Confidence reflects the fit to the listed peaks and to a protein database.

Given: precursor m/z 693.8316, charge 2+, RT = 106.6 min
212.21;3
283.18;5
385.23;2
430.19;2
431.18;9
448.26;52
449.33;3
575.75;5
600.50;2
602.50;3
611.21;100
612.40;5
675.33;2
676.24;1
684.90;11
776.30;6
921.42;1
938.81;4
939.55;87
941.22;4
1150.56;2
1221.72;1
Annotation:
  611.21 y5
  939.55 b6
  448.26 y4
  684.90 prec-H2O++
  431.18 y4-NH3
  776.30 b5
  612.40 y5 M+1
  449.33 y4 M+1
  1150.56 b8
  430.19 y4-H2O
  675.33 b4
  921.42 b6-H2O
  1221.72 b9
ID: (tmt)-VGC(cam)ETYPNAF
Chance of being right: 0.99
Elemental formula: C59[13C]4H92N13[15N]O19S
Monoisotopic mass: 1385.6488 Da
Precursor mass error: -0.1 ppm
Bonds covered: 5 of 9
Protein match: Beta-alanine synthase (PAPYR_7641, A0ABQ8UCJ0)
Measured neutral mass: 1385.649 Da
Cleavage: one end was not made by the enzyme

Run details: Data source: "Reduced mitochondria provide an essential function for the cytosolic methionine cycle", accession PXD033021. Sample species: Paratrimastix pyriformis. Recorded for this sample: material: cells; tmt channels: differential centrifugation subcellular fractions (LOPIT). Peptides were generated by digestion with trypsin. The mass spectrometer used was Orbitrap Fusion, with CID as the fragmentation method. Fragments were measured at unit resolution, so match them within 0.5 m/z.